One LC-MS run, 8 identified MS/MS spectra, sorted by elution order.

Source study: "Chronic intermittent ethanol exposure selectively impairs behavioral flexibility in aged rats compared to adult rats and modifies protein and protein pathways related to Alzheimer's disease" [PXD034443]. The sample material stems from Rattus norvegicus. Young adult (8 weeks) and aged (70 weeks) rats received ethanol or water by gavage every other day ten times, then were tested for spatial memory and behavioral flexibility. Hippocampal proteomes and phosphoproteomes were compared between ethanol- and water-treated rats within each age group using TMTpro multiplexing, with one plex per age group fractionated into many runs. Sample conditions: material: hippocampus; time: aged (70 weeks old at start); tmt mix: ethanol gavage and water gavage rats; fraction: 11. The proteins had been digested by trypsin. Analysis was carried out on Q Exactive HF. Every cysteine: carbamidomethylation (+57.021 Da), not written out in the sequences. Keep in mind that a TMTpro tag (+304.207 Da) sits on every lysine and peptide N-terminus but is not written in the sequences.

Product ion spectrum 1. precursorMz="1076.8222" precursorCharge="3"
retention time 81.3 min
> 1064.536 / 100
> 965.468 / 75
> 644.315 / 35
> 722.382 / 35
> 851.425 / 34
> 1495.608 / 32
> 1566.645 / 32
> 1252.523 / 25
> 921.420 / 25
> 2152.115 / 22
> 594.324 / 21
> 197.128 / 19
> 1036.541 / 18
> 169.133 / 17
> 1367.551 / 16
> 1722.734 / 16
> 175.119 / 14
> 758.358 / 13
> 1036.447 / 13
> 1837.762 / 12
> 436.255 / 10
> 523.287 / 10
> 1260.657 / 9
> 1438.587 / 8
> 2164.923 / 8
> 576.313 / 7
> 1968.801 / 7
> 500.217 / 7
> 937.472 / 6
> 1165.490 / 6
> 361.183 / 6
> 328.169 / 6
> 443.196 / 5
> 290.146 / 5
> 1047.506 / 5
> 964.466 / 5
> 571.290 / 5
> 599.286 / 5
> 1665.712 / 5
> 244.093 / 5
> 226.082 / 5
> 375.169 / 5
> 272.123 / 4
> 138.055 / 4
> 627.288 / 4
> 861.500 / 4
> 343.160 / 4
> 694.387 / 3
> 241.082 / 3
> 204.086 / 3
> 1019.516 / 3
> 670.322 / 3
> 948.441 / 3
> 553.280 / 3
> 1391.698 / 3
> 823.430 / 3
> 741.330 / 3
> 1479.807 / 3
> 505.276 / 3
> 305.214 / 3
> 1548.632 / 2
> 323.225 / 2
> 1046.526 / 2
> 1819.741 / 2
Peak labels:
y1 +R 175.12
y2 +D 290.15
y3 +A 361.18
y5 +PW 644.32
y6 +N 758.36
y7 +Y 921.42
y8 +D 1036.45
y9 +E 1165.49
y10 +S 1252.52
y11 +D 1367.55
y12 +A 1438.59
y13 +G 1495.61
y14 +A 1566.65
y15 +V 1665.71
y16 +G 1722.73
y17 +N(deam) 1837.76
y18 +M 1968.80
y20 +PV 2164.92
b1 +M 436.26
b2 +S 523.29
b3 +A 594.32
b4 +Q 722.38
b5 +E 851.43
b6 +N 965.47
b7 +V 1064.54
b9 +PV 1260.66
b10 +M 1391.70
y5-NH3 627.29
y6-NH3 741.33
y14-H2O 1548.63
y17-H2O 1819.74
b2-H2O 505.28
b3-H2O 576.31
b6-NH3 948.44
b7-H2O 1046.53
b7-NH3 1047.51
a4 694.39
a5 823.43
a6 937.47
a7 1036.54
int. VP-CO 169.13
int. VP 197.13
int. EN-H2O 226.08
int. EN 244.09
int. N(deam)GV 272.12
int. PVM 328.17
int. ENV 343.16
int. YNP 375.17
int. PVMN(deam) 443.20
int. PVMN(deam)G 500.22
int. PVMN(deam)GV 599.29
intact tag 305.21
First choice: MSAQENVPVMN(deam)GVAGADSEDYNPWADR
ID confidence: 90%

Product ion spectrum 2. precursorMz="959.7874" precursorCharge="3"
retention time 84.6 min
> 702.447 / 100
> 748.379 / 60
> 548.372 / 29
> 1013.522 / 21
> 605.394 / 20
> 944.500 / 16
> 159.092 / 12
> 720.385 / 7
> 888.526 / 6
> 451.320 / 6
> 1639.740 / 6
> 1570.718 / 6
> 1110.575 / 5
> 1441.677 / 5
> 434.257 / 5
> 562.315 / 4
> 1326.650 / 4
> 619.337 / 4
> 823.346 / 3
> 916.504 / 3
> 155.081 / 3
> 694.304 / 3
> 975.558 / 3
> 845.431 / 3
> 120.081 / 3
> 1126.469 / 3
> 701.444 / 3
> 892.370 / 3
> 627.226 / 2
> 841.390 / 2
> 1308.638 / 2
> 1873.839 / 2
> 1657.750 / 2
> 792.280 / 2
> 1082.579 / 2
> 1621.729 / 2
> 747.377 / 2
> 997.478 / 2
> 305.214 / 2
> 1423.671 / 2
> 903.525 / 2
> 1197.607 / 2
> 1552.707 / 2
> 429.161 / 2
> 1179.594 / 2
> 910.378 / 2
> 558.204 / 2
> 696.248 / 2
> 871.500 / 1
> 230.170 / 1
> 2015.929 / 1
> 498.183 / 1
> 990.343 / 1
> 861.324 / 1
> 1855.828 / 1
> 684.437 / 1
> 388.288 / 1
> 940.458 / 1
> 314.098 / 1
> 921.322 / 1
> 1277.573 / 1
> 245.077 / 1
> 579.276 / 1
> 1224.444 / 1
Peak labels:
y1 +K 451.32
y2 +P 548.37
y3 +G 605.39
y4 +P 702.45
y5 +W 888.53
y6 +S 975.56
b1 +E 434.26
b2 +Q 562.32
b3 +G 619.34
b4 +E 748.38
b5 +P 845.43
b6 +V 944.50
y4-H2O 684.44
y5-NH3 871.50
b7-H3PO4 1013.52
b8-H3PO4 1110.58
b9-H3PO4 1197.61
b9-H2O 1277.57
b10-H3PO4 1326.65
b11-H3PO4 1441.68
b12-H3PO4 1570.72
b13-H3PO4 1657.75
a4 720.39
a6 916.50
int. PG 155.08
int. ED 245.08
int. PSED 429.16
int. PSEDE 558.20
immonium F 120.08
immonium W 159.09
intact tag 305.21
First choice: EQGEPVS(ph)PSEDESFSWPGPK
ID confidence: 95%

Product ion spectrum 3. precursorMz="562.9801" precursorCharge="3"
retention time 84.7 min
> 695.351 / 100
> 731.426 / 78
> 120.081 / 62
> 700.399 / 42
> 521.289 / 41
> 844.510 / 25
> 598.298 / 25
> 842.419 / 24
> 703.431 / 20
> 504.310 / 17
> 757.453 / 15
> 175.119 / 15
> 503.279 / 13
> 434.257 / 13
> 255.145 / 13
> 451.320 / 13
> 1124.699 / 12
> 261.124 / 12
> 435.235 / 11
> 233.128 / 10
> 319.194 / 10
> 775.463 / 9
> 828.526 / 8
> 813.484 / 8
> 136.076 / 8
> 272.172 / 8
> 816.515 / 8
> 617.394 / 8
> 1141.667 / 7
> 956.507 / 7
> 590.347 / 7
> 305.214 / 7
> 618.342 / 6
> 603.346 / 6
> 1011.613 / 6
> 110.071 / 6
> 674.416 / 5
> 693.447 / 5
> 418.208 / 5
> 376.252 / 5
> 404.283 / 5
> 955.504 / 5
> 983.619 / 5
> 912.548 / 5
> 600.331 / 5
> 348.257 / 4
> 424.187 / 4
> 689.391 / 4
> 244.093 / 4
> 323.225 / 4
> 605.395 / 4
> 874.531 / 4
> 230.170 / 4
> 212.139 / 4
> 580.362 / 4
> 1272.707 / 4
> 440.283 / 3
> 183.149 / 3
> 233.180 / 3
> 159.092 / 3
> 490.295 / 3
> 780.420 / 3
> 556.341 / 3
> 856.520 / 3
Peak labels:
y1 +R 175.12
y2 +P 272.17
y3 +Y 435.24
y4 +Y 598.30
y5 +P 695.35
y6 +F 842.42
y7 +L 955.50
b1 +E 434.26
b2 +S 521.29
b3 +P 618.34
b4 +L 731.43
b5 +L 844.51
y2-NH3 255.15
y3-NH3 418.21
b2-H2O 503.28
b3-H2O 600.33
a3 590.35
a4 703.43
a5 816.52
int. PY-CO 233.13
int. PY 261.12
int. PYY 424.19
immonium F 120.08
immonium Y 136.08
intact tag 305.21
y7 iso1 956.51
First choice: ESPLLFPYYPR isolated at M+1
ID confidence: 99%

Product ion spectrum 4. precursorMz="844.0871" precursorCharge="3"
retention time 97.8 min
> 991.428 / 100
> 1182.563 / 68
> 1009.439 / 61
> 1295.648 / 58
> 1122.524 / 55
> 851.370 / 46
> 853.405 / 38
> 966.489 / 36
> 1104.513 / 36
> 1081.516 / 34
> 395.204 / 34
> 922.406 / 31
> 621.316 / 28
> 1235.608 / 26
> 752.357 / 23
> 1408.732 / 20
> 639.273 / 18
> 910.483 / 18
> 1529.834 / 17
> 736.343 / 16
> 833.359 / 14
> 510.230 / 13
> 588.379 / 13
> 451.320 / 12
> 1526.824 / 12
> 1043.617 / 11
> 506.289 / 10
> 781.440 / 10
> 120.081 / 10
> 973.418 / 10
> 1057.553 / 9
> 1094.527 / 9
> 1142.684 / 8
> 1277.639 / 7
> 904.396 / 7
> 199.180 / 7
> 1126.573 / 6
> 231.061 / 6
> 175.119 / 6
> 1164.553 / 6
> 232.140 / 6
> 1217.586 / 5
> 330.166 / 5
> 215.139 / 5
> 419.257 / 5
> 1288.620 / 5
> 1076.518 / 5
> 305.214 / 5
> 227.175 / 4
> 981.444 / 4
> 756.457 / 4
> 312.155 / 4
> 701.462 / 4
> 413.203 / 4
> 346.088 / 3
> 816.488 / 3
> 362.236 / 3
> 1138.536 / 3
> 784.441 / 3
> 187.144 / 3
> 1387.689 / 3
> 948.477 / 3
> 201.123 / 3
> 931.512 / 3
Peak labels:
y1 +R 175.12
y2 +G 232.14
y3 +Y 395.20
y4 +D 510.23
y5 +E 639.27
y6 +L 752.36
y7 +T 853.41
y8 +L 966.49
y9 +D 1081.52
y10 +T 1182.56
y11 +I 1295.65
y12 +I 1408.73
b1 +G 362.24
b2 +G 419.26
b3 +S 506.29
b4 +D 621.32
b5 +N(deam) 736.34
b6 +D 851.37
b7 +A 922.41
b8 +S 1009.44
b9 +L 1122.52
b10 +I 1235.61
y8-H2O 948.48
y10-H2O 1164.55
y11-H2O 1277.64
b6-H2O 833.36
b7-H2O 904.40
b8-H2O 991.43
b9-H2O 1104.51
b10-H2O 1217.59
a8 981.44
a9 1094.53
int. IT-CO 187.14
int. LI-CO 199.18
int. SL 201.12
int. IT 215.14
int. LI 227.18
int. DN(deam) 231.06
int. ITD-H2O 312.16
int. ITD 330.17
int. DN(deam)D 346.09
intact tag 305.21
First choice: GGSDN(deam)DASLIITDLTLEDYGR
ID confidence: 99%

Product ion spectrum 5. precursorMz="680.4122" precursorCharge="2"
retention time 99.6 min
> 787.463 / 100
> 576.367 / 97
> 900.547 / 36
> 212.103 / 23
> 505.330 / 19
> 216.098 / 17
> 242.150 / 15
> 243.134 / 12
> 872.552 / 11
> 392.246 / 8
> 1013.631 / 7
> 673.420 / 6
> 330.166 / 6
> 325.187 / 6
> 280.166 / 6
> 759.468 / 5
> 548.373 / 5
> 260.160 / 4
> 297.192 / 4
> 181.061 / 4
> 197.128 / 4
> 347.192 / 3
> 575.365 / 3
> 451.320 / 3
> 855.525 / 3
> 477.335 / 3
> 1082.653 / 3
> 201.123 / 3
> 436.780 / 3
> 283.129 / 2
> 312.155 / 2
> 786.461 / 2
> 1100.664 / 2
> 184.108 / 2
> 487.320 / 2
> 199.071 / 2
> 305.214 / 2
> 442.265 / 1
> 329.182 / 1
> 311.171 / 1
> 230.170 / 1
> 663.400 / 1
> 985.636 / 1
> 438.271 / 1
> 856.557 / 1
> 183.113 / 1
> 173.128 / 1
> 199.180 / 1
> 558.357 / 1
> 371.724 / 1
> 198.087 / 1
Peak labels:
y2 +QL 260.16
y3 +S 347.19
b1 +S 392.25
b2 +L 505.33
b3 +A 576.37
b4 +P 673.42
b5 +N 787.46
b6 +I 900.55
b7 +L 1013.63
b8 +S 1100.66
y2-H2O 242.15
y2-NH3 243.13
y3-H2O 329.18
y3-NH3 330.17
y4-H2O 442.27
b2-H2O 487.32
b3-H2O 558.36
b8-H2O 1082.65
a2 477.34
a3 548.37
a5 759.47
a6 872.55
a7 985.64
int. LS-CO 173.13
int. LS-H2O 183.11
int. PN-CO 184.11
int. SQ-H2O 198.09
int. LS 201.12
int. PN 212.10
int. SQ 216.10
int. PNI 325.19
int. PNIL 438.27
intact tag 305.21
First choice: SLAPNILSQL
ID confidence: 99%

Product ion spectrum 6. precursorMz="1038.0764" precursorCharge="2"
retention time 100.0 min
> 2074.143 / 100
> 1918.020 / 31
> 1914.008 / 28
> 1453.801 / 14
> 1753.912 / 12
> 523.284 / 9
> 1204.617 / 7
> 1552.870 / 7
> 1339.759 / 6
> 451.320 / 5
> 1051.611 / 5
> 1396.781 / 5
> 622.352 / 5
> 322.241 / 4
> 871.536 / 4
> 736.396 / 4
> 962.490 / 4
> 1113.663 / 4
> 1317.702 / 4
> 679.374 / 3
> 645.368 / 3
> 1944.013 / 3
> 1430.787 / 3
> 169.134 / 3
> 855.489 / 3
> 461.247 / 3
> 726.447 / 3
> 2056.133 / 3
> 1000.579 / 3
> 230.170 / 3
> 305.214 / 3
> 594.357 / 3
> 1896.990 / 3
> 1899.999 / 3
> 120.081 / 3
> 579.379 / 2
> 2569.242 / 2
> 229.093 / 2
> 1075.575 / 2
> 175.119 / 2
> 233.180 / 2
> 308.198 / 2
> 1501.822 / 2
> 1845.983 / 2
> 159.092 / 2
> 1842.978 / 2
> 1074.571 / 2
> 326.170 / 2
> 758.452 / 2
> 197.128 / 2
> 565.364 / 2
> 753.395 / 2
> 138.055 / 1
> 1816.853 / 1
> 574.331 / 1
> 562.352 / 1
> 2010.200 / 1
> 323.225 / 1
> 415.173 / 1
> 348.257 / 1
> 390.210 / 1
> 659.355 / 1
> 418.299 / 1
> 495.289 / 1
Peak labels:
y1 +R 175.12
y4 +TGG 390.21
y5 +A 461.25
y6 +I 574.33
y7 +A 645.37
y8 +I 758.45
y9 +L 871.54
y10 +E 1000.58
y11 +I 1113.66
y13 +PE 1339.76
y14 +G 1396.78
y15 +G 1453.80
y16 +V 1552.87
b1 +W(diox) 523.28
b2 +V 622.35
b3 +G 679.37
b4 +G 736.40
b6 +PE 962.49
b7 +I 1075.58
b8 +E 1204.62
b9 +L 1317.70
b10 +I 1430.79
b11 +A 1501.82
a1 495.29
a2 594.36
immonium W 159.09
intact tag 305.21
First choice: W(diox)VGGPEIELIAIATGGR
ID confidence: 90%

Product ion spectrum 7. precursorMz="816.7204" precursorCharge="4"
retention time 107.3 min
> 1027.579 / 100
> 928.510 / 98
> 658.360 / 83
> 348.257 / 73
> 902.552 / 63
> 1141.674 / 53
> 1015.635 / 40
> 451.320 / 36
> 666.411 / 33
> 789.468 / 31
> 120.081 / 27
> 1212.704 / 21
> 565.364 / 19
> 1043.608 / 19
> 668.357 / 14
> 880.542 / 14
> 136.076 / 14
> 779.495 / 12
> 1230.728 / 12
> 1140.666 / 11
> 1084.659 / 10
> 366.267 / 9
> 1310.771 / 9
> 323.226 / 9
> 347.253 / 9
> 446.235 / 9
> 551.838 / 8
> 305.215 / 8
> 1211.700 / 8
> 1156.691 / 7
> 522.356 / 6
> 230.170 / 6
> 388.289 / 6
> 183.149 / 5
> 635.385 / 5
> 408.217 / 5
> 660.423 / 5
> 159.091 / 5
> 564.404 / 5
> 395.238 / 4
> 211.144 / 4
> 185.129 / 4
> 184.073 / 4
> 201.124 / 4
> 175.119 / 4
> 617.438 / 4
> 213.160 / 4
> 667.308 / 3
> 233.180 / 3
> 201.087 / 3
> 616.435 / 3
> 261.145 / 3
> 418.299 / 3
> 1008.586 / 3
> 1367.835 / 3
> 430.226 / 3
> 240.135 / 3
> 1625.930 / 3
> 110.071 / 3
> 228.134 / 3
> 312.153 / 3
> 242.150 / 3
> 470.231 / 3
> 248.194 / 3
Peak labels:
y1 +K 451.32
y2 +N 565.36
y3 +T 666.41
y4 +L 779.50
y5 +T 880.54
y6 +Y 1043.61
y7 +I 1156.69
y8++ +I 635.39
b3 +AEY 668.36
b5 +FL 928.51
b6 +V 1027.58
b7 +L 1140.67
b8 +A 1211.70
b9 +V 1310.77
a1 348.26
int. PI-CO 183.15
int. LA 185.13
int. PI 211.14
int. LV 213.16
int. LN 228.13
immonium F 120.08
immonium Y 136.08
intact tag 305.22
b7 iso1 1141.67
b8 iso1 1212.70
First choice: AEYFLVLAVLNSGTNPIIYTLTNK isolated at M+1
ID confidence: 98%

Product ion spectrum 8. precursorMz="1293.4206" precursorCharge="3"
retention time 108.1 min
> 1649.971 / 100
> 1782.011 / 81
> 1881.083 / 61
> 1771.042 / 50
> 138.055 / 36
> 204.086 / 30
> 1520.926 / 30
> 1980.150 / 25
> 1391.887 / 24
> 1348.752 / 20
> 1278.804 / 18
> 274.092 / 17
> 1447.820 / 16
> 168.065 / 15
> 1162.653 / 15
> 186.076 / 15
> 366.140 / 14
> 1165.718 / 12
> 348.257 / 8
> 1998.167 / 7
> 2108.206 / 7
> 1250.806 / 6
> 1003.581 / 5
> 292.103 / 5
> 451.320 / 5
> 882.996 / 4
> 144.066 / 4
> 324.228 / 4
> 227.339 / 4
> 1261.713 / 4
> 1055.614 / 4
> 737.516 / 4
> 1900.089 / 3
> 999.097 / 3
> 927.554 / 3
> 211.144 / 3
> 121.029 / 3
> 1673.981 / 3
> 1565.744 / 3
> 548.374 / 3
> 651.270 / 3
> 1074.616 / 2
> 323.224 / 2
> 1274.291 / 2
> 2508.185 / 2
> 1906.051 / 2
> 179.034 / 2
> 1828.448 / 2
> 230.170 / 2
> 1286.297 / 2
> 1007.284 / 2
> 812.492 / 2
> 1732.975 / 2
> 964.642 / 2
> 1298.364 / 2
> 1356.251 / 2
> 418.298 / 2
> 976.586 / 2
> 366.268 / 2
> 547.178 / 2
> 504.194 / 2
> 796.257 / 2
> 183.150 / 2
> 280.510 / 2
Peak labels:
y9 1003.58
y10 +A 1074.62
b1 +K 737.52
b4 +GGI 964.64
b6 +SN 1165.72
b7 +I 1278.80
b8 +L 1391.89
b9 +E 1520.93
b10 +E 1649.97
y18-NH3 1881.08
y19-NH3 1980.15
a7 1250.81
int. PL-CO 183.15
int. PL 211.14
int. PLL 324.23
First choice: KGGISNILEEMVVQPLLVSVSALTLATETVR isolated at M+2
ID confidence: 85%
Also possible: something else (confidence 15%)